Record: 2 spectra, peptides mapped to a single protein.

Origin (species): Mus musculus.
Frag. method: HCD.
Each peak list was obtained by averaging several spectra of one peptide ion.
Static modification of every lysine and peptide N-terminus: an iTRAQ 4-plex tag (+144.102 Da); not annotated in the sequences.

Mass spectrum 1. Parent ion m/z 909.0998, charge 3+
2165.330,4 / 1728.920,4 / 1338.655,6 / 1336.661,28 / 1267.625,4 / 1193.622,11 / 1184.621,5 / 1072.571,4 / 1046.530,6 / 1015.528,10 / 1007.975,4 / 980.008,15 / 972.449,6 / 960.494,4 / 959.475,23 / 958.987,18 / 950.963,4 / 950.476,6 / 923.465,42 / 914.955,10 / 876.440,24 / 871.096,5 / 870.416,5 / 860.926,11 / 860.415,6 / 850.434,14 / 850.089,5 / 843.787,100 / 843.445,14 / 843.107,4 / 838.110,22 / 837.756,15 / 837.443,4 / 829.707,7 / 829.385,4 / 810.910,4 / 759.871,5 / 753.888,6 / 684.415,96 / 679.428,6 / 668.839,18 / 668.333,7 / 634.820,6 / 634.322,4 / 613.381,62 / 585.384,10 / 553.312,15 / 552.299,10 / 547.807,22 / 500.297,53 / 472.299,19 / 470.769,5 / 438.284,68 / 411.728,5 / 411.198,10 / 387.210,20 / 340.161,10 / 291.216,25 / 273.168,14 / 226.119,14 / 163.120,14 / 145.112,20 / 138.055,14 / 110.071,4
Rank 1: QNLLAPQNAVS[+79.9663]S[+79.9663]EEKDDFK
How sure: 99%
Peaks accounted for: y1 291.216 | y2 438.284 | y3 553.312 | y4 668.333 | y5²⁺ 470.769 | b1 273.168 | b2 387.210 | b3 500.297 | b4 613.381 | b5 684.415 | y8-H3PO4 1267.625 | y8-H3PO4²⁺ 634.322 | y14-H3PO4²⁺ 972.449 | y15-H3PO4²⁺ 1007.975 | a3 472.299 | a4 585.384 | p-H3PO4³⁺ 876.440 | internal-PQ 226.119 | internal-PQN 340.161 | internal-APQN 411.198 | intact tag 145.112 | y8-H3PO4²⁺+i 634.820

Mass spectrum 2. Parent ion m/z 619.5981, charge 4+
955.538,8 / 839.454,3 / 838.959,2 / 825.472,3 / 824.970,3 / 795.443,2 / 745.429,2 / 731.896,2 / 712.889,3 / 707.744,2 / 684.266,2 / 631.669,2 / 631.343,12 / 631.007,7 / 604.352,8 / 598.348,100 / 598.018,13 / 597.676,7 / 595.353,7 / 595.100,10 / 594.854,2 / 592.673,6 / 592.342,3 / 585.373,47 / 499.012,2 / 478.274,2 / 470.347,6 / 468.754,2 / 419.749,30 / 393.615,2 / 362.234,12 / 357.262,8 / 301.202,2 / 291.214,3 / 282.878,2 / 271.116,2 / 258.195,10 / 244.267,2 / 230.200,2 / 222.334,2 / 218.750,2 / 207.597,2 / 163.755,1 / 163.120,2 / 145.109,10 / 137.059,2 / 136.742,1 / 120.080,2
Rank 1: LVLDPKS[+79.9663]KEDDRYLK
How sure: 98%
Peaks accounted for: y1 291.214 | y4²⁺ 362.234 | y5²⁺ 419.749 | y11³⁺ 631.007 | b1 258.195 | b2 357.262 | b3 470.347 | b4 585.373 | y6-NH3²⁺ 468.754 | a1 230.200 | p-H3PO4⁴⁺ 595.100 | internal-S[+79.9663]KED 684.266 | intact tag 145.109 | p-H3PO4⁴⁺+i 595.353 | y11³⁺+i 631.343 | y11³⁺+2i 631.669

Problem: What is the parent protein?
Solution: Osteopontin (Spp1, P10923).

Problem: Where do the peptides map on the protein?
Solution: QNLLAPQNAVSSEEKDDFK (51-69), LVLDPKSKEDDRYLK (265-279).

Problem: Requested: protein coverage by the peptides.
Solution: The peptides cover 34 of the 294 residues, i.e. 12%.